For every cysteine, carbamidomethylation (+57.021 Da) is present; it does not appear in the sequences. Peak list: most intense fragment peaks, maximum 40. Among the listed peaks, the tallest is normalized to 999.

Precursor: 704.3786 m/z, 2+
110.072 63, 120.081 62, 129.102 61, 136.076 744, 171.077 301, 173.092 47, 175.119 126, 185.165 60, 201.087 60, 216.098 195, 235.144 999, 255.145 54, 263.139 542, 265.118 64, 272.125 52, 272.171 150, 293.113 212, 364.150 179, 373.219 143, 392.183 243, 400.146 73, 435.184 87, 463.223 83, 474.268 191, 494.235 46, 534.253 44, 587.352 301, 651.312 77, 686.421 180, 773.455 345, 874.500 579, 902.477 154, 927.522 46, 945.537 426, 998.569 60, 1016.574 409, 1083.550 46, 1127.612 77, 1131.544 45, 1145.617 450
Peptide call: VYEAATSVLTTPR (99%)
PTMs: none
Calculated mass: 1406.7405 Da
Precursor mass error: +1.5 ppm
Explained intensity: 84%
Cleavages seen: 11 of 12
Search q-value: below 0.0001
Source protein: Adenosine deaminase (Pden_2220, A1B468)
Species: Paracoccus denitrificans
Identified fragments: 136.076 -> immonium Y, 173.092 -> internal AT, 175.119 -> y1, 201.087 -> internal EA, 235.144 -> a2, 255.145 -> y2-NH3, 263.139 -> b2, 265.118 -> internal YE-CO, 272.125 -> internal EAA, 272.171 -> y2, 293.113 -> internal YE, 364.150 -> internal YEA, 373.219 -> y3, 392.183 -> b3, 463.223 -> b4, 474.268 -> y4, 534.253 -> b5, 587.352 -> y5, 686.421 -> y6, 773.455 -> y7, 874.500 -> y8, 927.522 -> y9-H2O, 945.537 -> y9, 998.569 -> y10-H2O, 1016.574 -> y10, 1127.612 -> y11-H2O, 1145.617 -> y11

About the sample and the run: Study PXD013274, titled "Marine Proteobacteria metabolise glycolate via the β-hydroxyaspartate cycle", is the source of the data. Material from Paracoccus denitrificans PD1222 was analysed. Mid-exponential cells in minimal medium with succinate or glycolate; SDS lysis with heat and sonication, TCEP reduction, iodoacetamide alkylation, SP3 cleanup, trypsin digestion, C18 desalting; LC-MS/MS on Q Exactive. Recorded for this sample: strain: PD1222; material: cells; time: mid-exponential phase; extract: SDS lysate, tryptic peptides (SP3). Digestion: trypsin. Acquisition instrument: Q Exactive.